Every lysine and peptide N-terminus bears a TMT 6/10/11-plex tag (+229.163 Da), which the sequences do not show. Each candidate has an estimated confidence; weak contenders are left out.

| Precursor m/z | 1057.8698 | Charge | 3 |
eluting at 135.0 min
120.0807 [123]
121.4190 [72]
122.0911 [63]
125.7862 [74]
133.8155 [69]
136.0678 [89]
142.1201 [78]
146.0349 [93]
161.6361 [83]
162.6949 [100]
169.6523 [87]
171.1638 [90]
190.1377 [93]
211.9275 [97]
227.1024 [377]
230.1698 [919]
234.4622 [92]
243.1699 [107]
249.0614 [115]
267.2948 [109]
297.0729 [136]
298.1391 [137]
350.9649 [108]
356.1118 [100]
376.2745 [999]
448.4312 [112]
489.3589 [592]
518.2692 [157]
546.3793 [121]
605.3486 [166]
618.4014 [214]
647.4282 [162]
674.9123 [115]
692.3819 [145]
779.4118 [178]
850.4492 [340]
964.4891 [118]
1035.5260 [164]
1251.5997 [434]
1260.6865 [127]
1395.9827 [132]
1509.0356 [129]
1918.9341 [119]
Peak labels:
  120.08 imm(F)
  227.10 PE internal
  230.17 whole tag
  298.14 PEA internal
  376.27 y1
  489.36 y2
  605.35 b3
  618.40 y3
  692.38 b4
  779.41 b5
  850.45 b6
  964.49 b7
  1035.53 b8
  1251.60 b10
  1260.69 y9-CH4SO
Interpretation: EFVSSANATDISPEAVTDTM(ox)LEELK (very likely)
Formula: C131[13C]8H225N29[15N]2O50S
Calculated monoisotopic mass: 3170.5946 Da
Bonds covered: 10 of 24
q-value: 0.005
Source protein: Calbindin-32 (Cbp53E, P41044)
Protein's organism: Drosophila melanogaster

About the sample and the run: Biological source: Drosophila melanogaster. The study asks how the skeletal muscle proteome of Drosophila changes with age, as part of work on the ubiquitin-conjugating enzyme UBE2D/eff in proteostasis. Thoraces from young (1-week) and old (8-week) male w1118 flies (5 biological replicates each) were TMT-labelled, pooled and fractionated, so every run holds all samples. Proteins were digested with trypsin. The instrument was Orbitrap Fusion, and the fragmentation method was HCD.